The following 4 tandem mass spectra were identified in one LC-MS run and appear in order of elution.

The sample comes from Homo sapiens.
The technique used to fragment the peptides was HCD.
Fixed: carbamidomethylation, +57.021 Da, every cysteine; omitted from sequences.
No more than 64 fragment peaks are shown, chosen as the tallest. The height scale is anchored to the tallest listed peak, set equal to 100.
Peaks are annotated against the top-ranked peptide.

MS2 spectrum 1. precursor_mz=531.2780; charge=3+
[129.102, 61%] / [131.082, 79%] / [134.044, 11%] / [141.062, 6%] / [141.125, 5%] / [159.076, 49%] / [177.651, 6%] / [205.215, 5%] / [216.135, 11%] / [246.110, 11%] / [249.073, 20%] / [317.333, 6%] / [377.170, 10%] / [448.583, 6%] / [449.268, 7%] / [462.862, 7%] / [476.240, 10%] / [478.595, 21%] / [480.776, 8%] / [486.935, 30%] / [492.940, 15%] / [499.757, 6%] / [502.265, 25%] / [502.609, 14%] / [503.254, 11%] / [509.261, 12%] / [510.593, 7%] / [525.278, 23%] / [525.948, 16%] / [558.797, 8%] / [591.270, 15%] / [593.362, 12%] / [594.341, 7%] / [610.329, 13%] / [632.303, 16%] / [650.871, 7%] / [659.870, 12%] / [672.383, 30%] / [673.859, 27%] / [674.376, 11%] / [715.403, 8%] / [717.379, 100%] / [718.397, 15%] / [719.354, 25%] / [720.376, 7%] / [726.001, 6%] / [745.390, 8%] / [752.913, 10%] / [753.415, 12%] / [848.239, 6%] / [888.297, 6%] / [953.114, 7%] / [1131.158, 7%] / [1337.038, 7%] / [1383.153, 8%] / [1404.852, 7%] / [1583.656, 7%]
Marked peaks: 134.044: y1, 249.073: y2, 377.170: y3, 476.240: y4, 591.270: y5, 719.354: y6, 480.776: y8^2+, 673.859: y11^2+, 717.379: y12^2+, 159.076: b2, 246.110: b3, 503.254: b5, 558.797: b10^2+, 672.383: b12^2+, 131.082: a2, 525.278: prec-18^3+, 216.135: internal-SK
Suggested sequence: SASKEELKKDVKN[+0.9840]D [firm]

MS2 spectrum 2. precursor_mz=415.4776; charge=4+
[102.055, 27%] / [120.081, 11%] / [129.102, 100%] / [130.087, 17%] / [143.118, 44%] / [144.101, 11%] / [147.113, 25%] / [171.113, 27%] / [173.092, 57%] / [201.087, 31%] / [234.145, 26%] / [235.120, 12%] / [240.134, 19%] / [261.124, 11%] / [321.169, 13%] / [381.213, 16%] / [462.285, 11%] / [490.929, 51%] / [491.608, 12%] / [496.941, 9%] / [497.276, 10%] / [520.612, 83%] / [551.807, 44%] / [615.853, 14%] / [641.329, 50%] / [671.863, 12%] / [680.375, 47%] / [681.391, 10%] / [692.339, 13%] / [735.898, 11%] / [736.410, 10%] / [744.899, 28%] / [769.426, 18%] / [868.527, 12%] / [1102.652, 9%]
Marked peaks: 147.113: y1, 234.145: y2, 381.213: y3, 641.329: y5, 321.169: y5^2+, 769.426: y6, 551.807: y9^2+, 615.853: y10^2+, 680.375: y11^2+, 744.899: y12^2+, 520.612: y13^3+, 171.113: b2, 129.102: y1-18, 130.087: y1-17, 671.863: y11-17^2+, 735.898: y12-18^2+, 143.118: a2, 173.092: internal-AE-28, 201.087: internal-AE, 235.120: internal-PH, 261.124: internal-PY, 462.285: internal-KPHV, 102.055: immonium E, 120.081: immonium F
Suggested sequence: VAEEKPHVKPYFSK [firm]

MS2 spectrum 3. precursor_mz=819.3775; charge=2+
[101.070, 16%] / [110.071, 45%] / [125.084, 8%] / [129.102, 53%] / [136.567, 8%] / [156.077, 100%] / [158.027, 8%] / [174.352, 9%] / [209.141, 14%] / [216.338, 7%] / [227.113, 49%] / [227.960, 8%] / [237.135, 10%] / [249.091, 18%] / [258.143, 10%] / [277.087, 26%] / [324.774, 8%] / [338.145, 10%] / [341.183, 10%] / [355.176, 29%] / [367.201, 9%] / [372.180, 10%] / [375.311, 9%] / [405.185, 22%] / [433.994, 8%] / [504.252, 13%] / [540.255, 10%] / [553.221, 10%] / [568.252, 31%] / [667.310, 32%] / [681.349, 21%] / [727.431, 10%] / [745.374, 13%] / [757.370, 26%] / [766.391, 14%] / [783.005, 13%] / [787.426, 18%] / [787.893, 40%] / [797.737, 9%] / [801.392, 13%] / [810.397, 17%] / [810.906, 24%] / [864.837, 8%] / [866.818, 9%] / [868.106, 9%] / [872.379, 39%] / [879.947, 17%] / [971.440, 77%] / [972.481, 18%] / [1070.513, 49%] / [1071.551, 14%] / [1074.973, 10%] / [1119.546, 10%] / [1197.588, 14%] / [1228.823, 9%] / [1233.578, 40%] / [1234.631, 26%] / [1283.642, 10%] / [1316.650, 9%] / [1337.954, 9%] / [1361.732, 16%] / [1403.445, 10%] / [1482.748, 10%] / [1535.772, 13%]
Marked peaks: 156.077: y1, 227.113: y2, 355.176: y3, 872.379: y8, 971.440: y9, 1070.513: y10, 1233.578: y11, 681.349: y12^2+, 277.087: b2, 405.185: b3, 568.252: b4, 667.310: b5, 766.391: b6, 338.145: y3-17, 341.183: b3-64, 504.252: b4-64, 249.091: a2, 540.255: a4, 101.070: immonium Q, 110.071: immonium H
Suggested sequence: M[+15.9949]EKYVVDSDTVQAH [firm]

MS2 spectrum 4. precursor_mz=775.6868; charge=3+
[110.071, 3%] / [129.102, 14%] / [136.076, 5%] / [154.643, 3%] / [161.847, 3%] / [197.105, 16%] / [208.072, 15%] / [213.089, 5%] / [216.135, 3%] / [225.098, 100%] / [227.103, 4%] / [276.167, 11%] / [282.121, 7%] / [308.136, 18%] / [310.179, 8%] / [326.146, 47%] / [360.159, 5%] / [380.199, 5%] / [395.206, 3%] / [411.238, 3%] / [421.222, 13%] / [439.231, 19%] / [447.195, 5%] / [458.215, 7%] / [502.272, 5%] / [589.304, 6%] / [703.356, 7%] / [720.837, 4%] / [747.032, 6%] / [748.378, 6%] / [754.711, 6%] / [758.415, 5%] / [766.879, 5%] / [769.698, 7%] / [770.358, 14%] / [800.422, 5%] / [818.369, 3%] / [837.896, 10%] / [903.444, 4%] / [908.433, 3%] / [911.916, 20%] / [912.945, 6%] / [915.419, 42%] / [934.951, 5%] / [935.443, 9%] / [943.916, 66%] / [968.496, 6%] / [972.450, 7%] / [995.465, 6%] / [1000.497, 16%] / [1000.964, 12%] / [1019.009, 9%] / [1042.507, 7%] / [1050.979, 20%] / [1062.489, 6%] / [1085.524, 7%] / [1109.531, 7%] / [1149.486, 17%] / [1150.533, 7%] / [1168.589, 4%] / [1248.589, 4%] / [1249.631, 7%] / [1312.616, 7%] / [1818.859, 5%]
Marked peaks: 276.167: y2, 818.369: y7, 915.419: y8, 458.215: y8^2+, 1149.486: y10, 943.916: y16^2+, 1050.979: y18^2+, 225.098: b2, 326.146: b3, 439.231: b4, 911.916: y16-64^2+, 308.136: b3-18, 421.222: b4-18, 197.105: a2, 411.238: a4, 213.089: internal-PD, 216.135: internal-SK, 227.103: internal-PE, 360.159: internal-PDF, 110.071: immonium H, 136.076: immonium Y
Suggested sequence: SHTLPDFSKYSM[+15.9949]PDNSPETR [good]